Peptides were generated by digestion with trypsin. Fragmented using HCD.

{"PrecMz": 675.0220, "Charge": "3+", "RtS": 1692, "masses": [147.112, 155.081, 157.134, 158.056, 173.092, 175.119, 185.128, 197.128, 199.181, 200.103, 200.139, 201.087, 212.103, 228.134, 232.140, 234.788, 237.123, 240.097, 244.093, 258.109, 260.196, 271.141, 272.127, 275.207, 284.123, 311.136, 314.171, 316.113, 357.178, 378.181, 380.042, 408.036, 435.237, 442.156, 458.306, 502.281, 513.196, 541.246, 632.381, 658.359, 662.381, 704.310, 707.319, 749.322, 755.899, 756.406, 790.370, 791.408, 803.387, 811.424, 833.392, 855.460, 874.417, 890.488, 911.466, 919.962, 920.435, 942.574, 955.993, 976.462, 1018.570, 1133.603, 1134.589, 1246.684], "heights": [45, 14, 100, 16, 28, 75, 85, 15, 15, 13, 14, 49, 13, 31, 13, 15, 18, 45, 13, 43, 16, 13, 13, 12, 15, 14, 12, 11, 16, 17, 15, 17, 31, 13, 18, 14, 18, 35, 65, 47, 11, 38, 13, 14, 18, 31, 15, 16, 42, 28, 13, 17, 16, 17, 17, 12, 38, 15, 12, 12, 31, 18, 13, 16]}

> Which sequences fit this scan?
LAEAQTYLDKVENIC(+57.02)KK
Confidence: very strong
Other possibilities: none

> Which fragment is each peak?
147.112 y1; 157.134 a2; 185.128 b2; 275.207 y2; 314.171 b3; 357.178 int. ENI; 435.237 y3; 755.899 y12++; 756.406 y12++ 13C; 791.408 y6; 811.424 y13-NH3++; 911.466 y15-NH3++; 919.962 y15++; 1018.570 y8; 1246.684 y10

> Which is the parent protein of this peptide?
Antiviral innate immune response effector IFIT1 (IFIT1, P09914), residues 111 to 127.

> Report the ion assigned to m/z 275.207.
Identity of m/z 275.207: y2 - the last 2 residues (KK), charge 1+.

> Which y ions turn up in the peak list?
y1, y2, y3, y6, y8, y10, y12 and y15.